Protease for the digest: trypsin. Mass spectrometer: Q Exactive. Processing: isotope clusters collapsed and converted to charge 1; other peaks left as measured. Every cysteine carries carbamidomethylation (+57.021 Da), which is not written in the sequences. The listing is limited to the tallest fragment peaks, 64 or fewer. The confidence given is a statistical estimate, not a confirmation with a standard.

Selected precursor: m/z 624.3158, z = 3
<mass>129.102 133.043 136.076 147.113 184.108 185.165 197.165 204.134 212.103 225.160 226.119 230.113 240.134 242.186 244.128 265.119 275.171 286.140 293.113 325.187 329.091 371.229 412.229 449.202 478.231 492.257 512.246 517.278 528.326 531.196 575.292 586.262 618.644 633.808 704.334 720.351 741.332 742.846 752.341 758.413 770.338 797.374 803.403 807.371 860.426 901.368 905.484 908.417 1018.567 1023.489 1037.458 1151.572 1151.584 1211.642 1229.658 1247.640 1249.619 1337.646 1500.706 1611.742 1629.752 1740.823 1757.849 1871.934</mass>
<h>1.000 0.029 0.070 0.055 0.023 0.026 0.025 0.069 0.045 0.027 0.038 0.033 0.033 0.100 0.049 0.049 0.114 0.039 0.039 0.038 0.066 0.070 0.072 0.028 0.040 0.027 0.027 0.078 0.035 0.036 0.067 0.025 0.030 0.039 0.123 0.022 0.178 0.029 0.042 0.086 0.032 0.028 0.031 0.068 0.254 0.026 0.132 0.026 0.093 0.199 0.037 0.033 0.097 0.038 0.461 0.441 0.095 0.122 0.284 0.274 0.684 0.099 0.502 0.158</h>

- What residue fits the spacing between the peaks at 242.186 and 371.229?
  The gap comes to 129.043. The residue that fits is glutamate (E), residue mass 129.043.

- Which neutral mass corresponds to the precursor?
  1869.926 Da = 3 × (m/z − 1.00728).

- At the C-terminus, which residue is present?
  Lysine, symbol K.

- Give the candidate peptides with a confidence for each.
  #1 IKEYADKYGVEYHAGK: 0.99

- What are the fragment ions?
  129.102 (y1-H2O), 136.076 (immonium Y), 147.113 (y1), 204.134 (y2), 225.160 (b2-NH3), 242.186 (b2), 244.128 (int DK), 265.119 (int EY-CO), 275.171 (y3), 286.140 (int GVE), 293.113 (int EY), 371.229 (b3), 412.229 (y4), 449.202 (int YGVE), 478.231 (int YADK), 512.246 (y9 2+), 575.292 (y5), 618.644 (parent-NH3 3+), 633.808 (y11 2+), 704.334 (y6), 720.351 (b6), 803.403 (y7), 860.426 (y8), 1023.489 (y9), 1151.584 (y10), 1337.646 (y12), 1500.706 (y13), 1611.742 (y14-H2O), 1629.752 (y14), 1740.823 (y15-NH3), 1757.849 (y15)